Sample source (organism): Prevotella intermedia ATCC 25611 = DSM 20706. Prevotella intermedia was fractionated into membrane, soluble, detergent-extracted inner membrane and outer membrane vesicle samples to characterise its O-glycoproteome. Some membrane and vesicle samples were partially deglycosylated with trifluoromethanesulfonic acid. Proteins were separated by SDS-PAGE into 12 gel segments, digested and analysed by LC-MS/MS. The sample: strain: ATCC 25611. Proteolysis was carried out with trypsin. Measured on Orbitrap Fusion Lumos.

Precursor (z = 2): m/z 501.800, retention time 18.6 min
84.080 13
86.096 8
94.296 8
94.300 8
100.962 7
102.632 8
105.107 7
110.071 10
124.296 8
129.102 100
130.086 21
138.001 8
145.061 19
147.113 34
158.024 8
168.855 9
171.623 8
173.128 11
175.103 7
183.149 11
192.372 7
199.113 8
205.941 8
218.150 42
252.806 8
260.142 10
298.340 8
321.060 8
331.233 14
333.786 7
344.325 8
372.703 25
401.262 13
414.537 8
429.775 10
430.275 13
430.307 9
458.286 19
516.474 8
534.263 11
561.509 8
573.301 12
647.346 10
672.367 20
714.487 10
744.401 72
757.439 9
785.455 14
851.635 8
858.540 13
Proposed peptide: SGGSGKVVIAK
Estimated confidence: near certain, 99%
Other contenders: n/a
PTMs: none
Theoretical neutral mass: 1001.5869 Da
Intensity explained: 51%
Bonds covered: 8 of 10
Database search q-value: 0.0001
Precursor neutral mass: 1001.585 Da
Order taken from the database: G5-V7
Peak identities:
84.080 immonium K-NH3
86.096 immonium L/I
129.102 y1-H2O
130.086 y1-NH3
145.061 b2
147.113 y1
218.150 y2
331.233 y3
401.262 y8²⁺
429.775 y9²⁺
430.307 y4
458.286 y10²⁺
573.301 b7
672.367 b8
714.487 y7
785.455 b9
858.540 y9